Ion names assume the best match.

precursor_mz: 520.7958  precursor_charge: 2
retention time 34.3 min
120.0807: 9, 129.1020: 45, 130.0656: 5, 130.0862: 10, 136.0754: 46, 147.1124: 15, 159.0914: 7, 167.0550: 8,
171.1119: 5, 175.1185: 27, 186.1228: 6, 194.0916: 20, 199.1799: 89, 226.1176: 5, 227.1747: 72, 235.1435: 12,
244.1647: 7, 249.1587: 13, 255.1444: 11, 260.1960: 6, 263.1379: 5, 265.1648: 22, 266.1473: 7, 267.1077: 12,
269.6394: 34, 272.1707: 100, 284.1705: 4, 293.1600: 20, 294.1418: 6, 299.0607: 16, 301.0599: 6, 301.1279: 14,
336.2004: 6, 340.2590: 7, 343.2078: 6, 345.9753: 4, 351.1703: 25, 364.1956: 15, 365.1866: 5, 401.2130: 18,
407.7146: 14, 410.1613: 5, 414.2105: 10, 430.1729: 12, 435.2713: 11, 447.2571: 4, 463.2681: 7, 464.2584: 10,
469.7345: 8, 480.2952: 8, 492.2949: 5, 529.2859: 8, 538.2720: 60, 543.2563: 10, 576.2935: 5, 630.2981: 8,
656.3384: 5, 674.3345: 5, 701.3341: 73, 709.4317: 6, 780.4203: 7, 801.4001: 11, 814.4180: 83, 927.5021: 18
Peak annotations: y1+ +R = 175.1185 | y2+ +P = 272.1707 | y3+ +E = 401.2130 | y4+ +H = 538.2720 | y4++ = 269.6394 | y5+ +Y = 701.3341 | y5++ = 351.1703 | y6+ +L = 814.4180 | y6++ = 407.7146 | y7+ +L = 927.5021 | y7++ = 464.2584 | b2+ +IL = 227.1747 | b3+ +L = 340.2590 | y2-NH3+ = 255.1444 | a2+ = 199.1799 | internal HE = 267.1077 | internal YH = 301.1279 | internal LYH = 414.2105 | internal YHE = 430.1729 | internal LYHE = 543.2563 | Y immonium = 136.0754
Leading candidate: ILLYHEPR
Assignment confidence: 0.99
Formula: C49H77N13O12
Error: -4.2 ppm
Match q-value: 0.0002
Source protein: PWWP domain-containing DNA repair factor 3A (Pwwp3a, Q6DID5)
Location: 372-379
Taxon: Mus musculus
Residues the ladder does not order: none

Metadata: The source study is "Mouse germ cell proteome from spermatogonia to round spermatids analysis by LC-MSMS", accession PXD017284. Taxon: Mus musculus. The sample: material: male germ cells; fraction: fraction 4. Digestion enzyme: trypsin. Setup: Q Exactive HF, HCD.